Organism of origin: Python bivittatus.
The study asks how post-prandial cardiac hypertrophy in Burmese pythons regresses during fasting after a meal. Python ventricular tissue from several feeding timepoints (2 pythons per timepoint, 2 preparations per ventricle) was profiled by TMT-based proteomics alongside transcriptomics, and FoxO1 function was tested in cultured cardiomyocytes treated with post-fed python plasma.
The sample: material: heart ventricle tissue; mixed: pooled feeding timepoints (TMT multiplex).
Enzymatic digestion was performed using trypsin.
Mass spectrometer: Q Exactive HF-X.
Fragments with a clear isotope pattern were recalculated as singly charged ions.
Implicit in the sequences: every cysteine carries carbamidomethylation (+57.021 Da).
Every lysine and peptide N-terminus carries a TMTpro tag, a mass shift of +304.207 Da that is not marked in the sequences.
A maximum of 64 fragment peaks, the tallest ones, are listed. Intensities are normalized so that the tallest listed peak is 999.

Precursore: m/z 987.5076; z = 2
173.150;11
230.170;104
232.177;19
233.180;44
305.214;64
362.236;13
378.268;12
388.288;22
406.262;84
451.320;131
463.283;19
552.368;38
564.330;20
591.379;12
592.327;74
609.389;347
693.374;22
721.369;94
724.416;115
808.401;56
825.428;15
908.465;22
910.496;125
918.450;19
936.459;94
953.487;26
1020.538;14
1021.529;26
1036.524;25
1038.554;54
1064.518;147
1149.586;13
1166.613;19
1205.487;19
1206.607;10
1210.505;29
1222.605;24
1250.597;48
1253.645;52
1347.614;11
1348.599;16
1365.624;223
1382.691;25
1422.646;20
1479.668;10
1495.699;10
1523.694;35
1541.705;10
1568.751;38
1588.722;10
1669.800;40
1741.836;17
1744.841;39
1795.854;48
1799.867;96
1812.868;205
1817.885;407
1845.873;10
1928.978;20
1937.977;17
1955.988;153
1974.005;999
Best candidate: TGEESQQWDGTK
Match confidence: very high
Mods: only the fixed ones; Molecular formula: C72[13C]14H134N18[15N]4O30; Precursor mass error: +1.0 ppm; Bonds covered: 11 of 11; Protein match: Spectrin beta chain (LOC103066834, A0A9F2N7W4); Protein positions: 2108-2119; Species: Python bivittatus
Peaks accounted for:
451.320  y1
552.368  y2
609.389  y3
724.416  y4
910.496  y5
1038.554  y6
1166.613  y7
1253.645  y8
1382.691  y9
1568.751  y11
406.262  b1
463.283  b2
592.327  b3
721.369  b4
808.401  b5
936.459  b6
1064.518  b7
1250.597  b8
1365.624  b9
1422.646  b10
1523.694  b11
591.379  y3-H2O
1020.538  y6-H2O
1021.529  y6-NH3
1149.586  y7-NH3
918.450  b6-H2O
1347.614  b9-H2O
1348.599  b9-NH3
378.268  a1
564.330  a3
693.374  a4
908.465  a6
1036.524  a7
1222.605  a8
1495.699  a11
1974.005  prec
305.214  tag ion